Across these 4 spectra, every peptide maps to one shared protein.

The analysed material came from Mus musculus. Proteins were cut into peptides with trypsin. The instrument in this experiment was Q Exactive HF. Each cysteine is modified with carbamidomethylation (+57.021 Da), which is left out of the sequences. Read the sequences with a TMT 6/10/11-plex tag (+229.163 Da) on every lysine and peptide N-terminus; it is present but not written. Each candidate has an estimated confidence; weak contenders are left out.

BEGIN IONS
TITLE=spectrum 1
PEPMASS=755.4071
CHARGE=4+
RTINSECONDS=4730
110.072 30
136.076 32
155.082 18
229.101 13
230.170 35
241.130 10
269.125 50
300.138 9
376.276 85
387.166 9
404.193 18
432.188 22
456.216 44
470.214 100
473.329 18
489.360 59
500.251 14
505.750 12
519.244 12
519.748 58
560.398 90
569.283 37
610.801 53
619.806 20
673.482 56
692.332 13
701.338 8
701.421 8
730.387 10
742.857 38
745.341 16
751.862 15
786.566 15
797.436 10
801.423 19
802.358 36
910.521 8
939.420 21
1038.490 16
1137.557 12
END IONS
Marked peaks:
* 110.07 = imm H
* 136.08 = imm Y
* 155.08 = int PG
* 229.10 = int PM
* 230.17 = tag ion
* 269.13 = int PGN
* 300.14 = int PMA
* 376.28 = y1
* 432.19 = int PGNY
* 470.21 = b6^2
* 489.36 = y2
* 519.24 = b2
* 519.75 = b7^2
* 560.40 = y3
* 569.28 = b8^2
* 610.80 = b9-18^2
* 619.81 = b9^2
* 673.48 = y4
* 692.33 = b10-18^2
* 701.34 = b10^2
* 742.86 = b11-18^2
* 745.34 = b4
* 751.86 = b11^2
* 786.57 = y5
* 802.36 = b5
* 939.42 = b6
* 1038.49 = b7
* 1137.56 = b8
Best hit: ECPEGHVVTYTPMAPGNYLIAIK
Posterior probability: 0.99

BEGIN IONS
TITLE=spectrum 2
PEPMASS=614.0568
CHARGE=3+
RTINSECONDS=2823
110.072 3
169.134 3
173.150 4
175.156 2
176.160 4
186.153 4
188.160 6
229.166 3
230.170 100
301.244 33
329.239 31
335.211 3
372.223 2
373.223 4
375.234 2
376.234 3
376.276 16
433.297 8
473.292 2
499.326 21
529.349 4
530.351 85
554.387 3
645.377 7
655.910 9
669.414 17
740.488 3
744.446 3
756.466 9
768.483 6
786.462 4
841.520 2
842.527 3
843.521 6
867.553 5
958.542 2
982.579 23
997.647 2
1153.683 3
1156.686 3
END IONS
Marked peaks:
* 230.17 = tag ion
* 301.24 = a1
* 329.24 = b1
* 376.28 = y1
* 433.30 = y2
* 473.29 = int KD
* 499.33 = b5^2
* 530.35 = y3
* 554.39 = int PVK
* 645.38 = y4
* 655.91 = b8^2
* 669.41 = int PVKD
* 744.45 = y5
* 756.47 = y10^2
* 768.48 = int PVKDV
* 843.52 = y6
* 867.55 = int PVKDVV
* 958.54 = y7
* 997.65 = b5
Best hit: VPVKDVVDPGK
Posterior probability: 0.99

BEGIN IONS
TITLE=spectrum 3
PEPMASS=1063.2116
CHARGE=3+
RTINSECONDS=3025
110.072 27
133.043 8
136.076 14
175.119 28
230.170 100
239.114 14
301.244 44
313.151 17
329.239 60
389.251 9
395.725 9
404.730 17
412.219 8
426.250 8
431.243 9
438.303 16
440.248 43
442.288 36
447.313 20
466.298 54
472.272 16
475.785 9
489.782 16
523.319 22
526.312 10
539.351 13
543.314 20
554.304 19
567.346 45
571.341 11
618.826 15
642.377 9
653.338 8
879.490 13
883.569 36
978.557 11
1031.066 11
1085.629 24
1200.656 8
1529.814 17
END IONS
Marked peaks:
* 110.07 = imm H
* 133.04 = imm C(cam)
* 136.08 = imm Y
* 175.12 = y1
* 230.17 = tag ion
* 239.11 = int HT
* 301.24 = a1
* 313.15 = int PSGA
* 329.24 = b1
* 389.25 = y3
* 395.73 = b6-18^2
* 404.73 = b6^2
* 412.22 = int PSGAV
* 431.24 = b7-18^2
* 438.30 = a2
* 440.25 = b7^2
* 442.29 = y5^2
* 466.30 = b2
* 489.78 = b8^2
* 526.31 = y4
* 539.35 = a3
* 543.31 = y7^2
* 554.30 = b9^2
* 567.35 = b3
* 618.83 = b10^2
* 879.49 = b7
* 883.57 = y5
* 978.56 = b8
* 1085.63 = y7
* 1200.66 = y8
* 1529.81 = y11
Best hit: VHTPSGAVEECYVSELDSDKHTIR
Posterior probability: 0.99

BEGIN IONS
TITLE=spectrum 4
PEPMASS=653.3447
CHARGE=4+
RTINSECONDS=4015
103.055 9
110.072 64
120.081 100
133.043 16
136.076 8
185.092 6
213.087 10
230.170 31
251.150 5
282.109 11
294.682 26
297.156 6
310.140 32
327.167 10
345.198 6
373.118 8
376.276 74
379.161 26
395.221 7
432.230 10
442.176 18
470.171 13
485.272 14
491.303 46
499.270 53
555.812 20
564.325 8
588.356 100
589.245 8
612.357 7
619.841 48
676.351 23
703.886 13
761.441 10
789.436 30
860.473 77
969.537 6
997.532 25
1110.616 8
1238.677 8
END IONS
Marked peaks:
* 110.07 = imm H
* 120.08 = imm F
* 133.04 = imm C(cam)
* 185.09 = int SP
* 213.09 = int PD
* 230.17 = tag ion
* 251.15 = int HI
* 294.68 = y3^2
* 297.16 = int QPA
* 310.14 = int PPD
* 345.20 = b1
* 373.12 = int PDC
* 376.28 = y1
* 432.23 = b2
* 470.17 = int PPDC
* 491.30 = y2
* 499.27 = b7^2
* 555.81 = b8^2
* 588.36 = y3
* 619.84 = b9^2
* 676.35 = b4
* 703.89 = b11^2
* 761.44 = a5
* 789.44 = b5
* 860.47 = b6
* 969.54 = a7
* 997.53 = b7
* 1110.62 = b8
* 1238.68 = b9
Best hit: DSPFIAHIQPAPPDCFPDK
Posterior probability: 0.99

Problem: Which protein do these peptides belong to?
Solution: Filamin-C (Flnc, Q8VHX6).